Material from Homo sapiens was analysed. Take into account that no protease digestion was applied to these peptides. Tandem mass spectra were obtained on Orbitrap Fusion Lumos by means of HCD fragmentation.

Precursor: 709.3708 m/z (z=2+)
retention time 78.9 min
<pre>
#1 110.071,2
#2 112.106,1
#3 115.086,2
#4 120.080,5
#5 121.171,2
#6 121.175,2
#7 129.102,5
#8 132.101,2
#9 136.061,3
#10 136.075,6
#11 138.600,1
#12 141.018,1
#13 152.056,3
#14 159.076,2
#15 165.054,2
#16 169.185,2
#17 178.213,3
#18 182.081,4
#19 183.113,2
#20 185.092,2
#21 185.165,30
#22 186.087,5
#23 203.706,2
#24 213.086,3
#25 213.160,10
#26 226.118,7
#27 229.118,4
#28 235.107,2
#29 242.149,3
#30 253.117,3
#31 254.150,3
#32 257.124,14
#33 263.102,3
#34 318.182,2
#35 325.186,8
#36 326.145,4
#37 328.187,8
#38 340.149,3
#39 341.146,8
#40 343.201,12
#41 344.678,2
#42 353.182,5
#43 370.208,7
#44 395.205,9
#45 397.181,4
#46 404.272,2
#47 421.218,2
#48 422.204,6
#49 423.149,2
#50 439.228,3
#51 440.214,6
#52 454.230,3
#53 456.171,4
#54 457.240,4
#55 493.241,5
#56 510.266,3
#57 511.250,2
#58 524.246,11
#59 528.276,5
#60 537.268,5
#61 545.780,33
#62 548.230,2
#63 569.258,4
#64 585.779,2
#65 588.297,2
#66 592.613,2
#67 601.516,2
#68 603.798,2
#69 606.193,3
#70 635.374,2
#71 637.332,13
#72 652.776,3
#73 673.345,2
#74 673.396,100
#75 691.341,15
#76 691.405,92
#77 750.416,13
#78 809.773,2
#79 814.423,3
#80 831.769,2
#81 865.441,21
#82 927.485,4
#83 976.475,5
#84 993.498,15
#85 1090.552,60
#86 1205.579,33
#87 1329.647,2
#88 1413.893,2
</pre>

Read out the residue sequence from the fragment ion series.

Neutral precursor mass: 1416.727 Da, from m/z 709.3708 at charge 2+.

Stepping through the y ions from the C-terminus, beginning from water plus a proton (19.018):
y1 182.081: +163.063 = Y
y3 395.205: +213.124 = a gap (could be G + R, or N + V, in either order)
y4 524.246: +129.041 = E
y5 637.332: +113.086 = L/I
y6 750.416: +113.084 = L/I
y7 865.441: +115.025 = D
y8 993.498: +128.057 = Q
y9 1090.552: +97.054 = P
y10 1205.579: +115.027 = D
Between the last y ion and the whole peptide (MH+): 212.16 = a gap (could be L/I + V, in either order)

In the b series, reading runs from the N-terminus and begins at a proton (1.007):
b2 213.160: +212.153 = a gap (could be L/I + V, in either order)
b3 328.187: +115.027 = D

From these steps alone: <gap 212.153>DPQDLLE<gap 213.124>Y. L is written for L/I.

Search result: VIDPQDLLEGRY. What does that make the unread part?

212.153 Da is VI, whose residues add up to 212.152.
213.124 Da is GR, whose residues add up to 213.123.
Its calculated mass is 1416.725 Da, and the precursor gives 1416.727.

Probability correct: 99%
Peak assignments: 136.075 (imm Y); 182.081 (y1); 185.165 (a2); 213.160 (b2); 328.187 (b3); 341.146 (internal-DPQ); 395.205 (y3); 454.230 (internal-IDPQ); 456.171 (internal-DPQD); 524.246 (y4); 537.268 (y9-NH3^2); 545.780 (y9^2); 637.332 (y5); 750.416 (y6); 865.441 (y7); 976.475 (y8-NH3); 993.498 (y8); 1090.552 (y9); 1205.579 (y10)